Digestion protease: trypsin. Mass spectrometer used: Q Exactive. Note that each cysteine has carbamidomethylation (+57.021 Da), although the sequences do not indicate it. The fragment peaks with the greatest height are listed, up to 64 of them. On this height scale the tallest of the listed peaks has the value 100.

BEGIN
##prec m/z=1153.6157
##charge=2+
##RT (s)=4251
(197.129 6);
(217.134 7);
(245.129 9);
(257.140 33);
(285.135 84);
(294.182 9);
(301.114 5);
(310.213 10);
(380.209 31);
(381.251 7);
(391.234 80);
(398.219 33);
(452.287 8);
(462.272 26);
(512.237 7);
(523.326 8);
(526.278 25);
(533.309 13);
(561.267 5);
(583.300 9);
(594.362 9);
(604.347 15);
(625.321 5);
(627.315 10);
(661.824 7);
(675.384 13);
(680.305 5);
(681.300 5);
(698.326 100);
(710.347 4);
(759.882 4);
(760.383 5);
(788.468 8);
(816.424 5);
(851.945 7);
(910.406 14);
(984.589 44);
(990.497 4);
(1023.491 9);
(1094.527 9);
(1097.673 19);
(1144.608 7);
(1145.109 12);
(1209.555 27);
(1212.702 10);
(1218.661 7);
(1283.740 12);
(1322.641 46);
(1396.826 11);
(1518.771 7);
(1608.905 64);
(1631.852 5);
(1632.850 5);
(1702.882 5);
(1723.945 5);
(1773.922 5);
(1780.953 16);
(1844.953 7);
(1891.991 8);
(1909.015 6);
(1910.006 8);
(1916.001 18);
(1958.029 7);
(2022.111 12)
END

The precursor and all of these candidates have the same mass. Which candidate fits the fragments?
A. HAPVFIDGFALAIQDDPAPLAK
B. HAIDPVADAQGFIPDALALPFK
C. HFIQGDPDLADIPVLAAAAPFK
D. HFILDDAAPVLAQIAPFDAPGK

Answer: C, HFIQGDPDLADIPVLAAAAPFK.

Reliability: near certain, 99%
Matched peaks: 294.182 y2 | 391.234 y3 | 462.272 y4 | 533.309 y5 | 604.347 y6 | 675.384 y7 | 788.468 y8 | 984.589 y10 | 1097.673 y11 | 1212.702 y12 | 1283.740 y13 | 1396.826 y14 | 1608.905 y16 | 1780.953 y18 | 1909.015 y19 | 2022.111 y20 | 285.135 b2 | 398.219 b3 | 526.278 b4 | 583.300 b5 | 698.326 b6 | 910.406 b8 | 1023.491 b9 | 1094.527 b10 | 1209.555 b11 | 1322.641 b12 | 661.824 b12²⁺ | 710.347 b13²⁺ | 1518.771 b14 | 759.882 b14²⁺ | 1631.852 b15 | 816.424 b15²⁺ | 1702.882 b16 | 851.945 b16²⁺ | 1773.922 b17 | 1844.953 b18 | 1916.001 b19 | 1891.991 y19-NH3 | 380.209 b3-H2O | 681.300 b6-NH3 | 257.140 a2 | 1144.608 precursor-H2O²⁺ | 1145.109 precursor-NH3²⁺ | 197.129 internal PV | 217.134 internal PF-CO | 245.129 internal PF | 301.114 internal QGD | 310.213 internal IPV | 381.251 internal PVLA | 452.287 internal PVLAA | 512.237 internal PDLAD | 523.326 internal PVLAAA | 625.321 internal PDLADI | 760.383 b14²⁺ 13C | 1632.850 b15 13C | 1910.006 y19 13C